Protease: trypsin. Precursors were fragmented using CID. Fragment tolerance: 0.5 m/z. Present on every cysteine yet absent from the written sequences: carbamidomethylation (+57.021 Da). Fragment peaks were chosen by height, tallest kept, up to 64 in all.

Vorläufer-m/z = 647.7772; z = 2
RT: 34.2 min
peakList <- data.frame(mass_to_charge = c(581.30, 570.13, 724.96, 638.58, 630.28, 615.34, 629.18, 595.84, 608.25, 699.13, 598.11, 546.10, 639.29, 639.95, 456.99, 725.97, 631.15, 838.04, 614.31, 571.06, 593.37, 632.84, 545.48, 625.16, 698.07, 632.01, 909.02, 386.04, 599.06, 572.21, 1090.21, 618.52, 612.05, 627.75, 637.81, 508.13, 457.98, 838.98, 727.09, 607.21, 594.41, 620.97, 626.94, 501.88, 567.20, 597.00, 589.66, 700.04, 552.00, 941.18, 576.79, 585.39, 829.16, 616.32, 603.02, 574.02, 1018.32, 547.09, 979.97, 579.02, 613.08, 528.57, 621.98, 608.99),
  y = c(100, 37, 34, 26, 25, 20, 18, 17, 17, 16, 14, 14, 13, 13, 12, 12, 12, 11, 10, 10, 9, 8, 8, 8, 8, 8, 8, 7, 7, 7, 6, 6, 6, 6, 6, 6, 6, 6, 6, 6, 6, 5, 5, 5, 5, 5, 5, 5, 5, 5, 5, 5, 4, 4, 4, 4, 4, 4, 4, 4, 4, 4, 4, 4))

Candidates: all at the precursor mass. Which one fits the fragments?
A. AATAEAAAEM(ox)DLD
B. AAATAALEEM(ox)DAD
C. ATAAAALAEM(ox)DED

B

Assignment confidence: firm
Fragment matches:
y5	595.84
y6	724.96
y7	838.04
b5	386.04
b6	456.99
b7	570.13
b8	699.13
b11	1090.21
b7-18	552.00
p-18^2	638.58
b7+i	571.06
y5+i	597.00
b8+i	700.04
y6+i	725.97
y7+i	838.98